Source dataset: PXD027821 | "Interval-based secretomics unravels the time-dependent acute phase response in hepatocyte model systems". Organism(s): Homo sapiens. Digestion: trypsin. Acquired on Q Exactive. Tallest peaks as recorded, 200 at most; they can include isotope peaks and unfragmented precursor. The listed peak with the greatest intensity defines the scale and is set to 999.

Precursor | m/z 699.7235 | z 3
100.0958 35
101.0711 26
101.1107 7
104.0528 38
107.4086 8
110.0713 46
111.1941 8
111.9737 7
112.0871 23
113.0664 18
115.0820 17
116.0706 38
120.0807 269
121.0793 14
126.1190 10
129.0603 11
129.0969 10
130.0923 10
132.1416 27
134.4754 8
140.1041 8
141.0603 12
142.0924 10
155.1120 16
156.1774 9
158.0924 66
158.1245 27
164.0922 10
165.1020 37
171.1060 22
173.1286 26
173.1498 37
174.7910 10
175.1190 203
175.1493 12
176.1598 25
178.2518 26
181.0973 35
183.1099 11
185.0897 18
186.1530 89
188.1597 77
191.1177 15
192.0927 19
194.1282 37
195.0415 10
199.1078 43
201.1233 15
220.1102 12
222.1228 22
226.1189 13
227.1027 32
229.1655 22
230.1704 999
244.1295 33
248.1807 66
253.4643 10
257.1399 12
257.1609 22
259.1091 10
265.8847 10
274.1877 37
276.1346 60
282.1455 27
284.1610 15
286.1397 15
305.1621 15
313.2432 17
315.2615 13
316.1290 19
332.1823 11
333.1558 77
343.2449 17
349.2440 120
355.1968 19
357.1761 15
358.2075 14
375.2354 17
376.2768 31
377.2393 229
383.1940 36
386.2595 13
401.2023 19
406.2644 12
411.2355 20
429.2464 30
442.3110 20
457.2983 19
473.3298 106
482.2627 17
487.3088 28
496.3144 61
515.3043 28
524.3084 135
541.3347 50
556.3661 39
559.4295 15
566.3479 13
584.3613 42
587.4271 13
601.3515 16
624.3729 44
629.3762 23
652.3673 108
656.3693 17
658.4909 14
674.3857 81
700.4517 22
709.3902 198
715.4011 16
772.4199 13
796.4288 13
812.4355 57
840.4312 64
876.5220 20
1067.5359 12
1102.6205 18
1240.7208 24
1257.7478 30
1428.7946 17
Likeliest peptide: [TMT6plex]-FFQGMPEK[TMT6plex]PTTTVR
How sure: firm
Modifications: a TMT 6/10/11-plex tag on the N-terminus and a TMT 6/10/11-plex tag on K8 | Mass error: -0.4 ppm | Share of listed intensity explained: 61% | Bond coverage: 9 of 13 | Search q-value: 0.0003 | Protein match: DNA mismatch repair protein Msh2 (MSH2, P43246) | Species: Homo sapiens
Fragment ions:
230.1704: intact tag
120.0807: immonium F
377.2393: b1
175.1190: y1
709.3902: b4
524.3084: b2
349.2440: a1
652.3673: b3
674.3857: y6
333.1558: FQG internal
158.0924: y1-NH3
840.4312: b5
496.3144: a2
812.4355: a5
624.3729: a3
584.3613: PEK[TMT6plex] internal
556.3661: K[TMT6plex]PT internal
104.0528: immonium M
274.1877: y2
1257.7478: y9
101.0711: immonium Q
1240.7208: y9-NH3
112.0871: immonium R-NH3
629.3762: y9++
257.1609: y2-NH3
401.2023: PTTT internal
375.2354: y3
656.3693: y6-H2O
715.4011: MPEK[TMT6plex] internal
358.2075: y3-NH3
566.3479: PEK[TMT6plex]-H2O internal
126.1190: tag reporter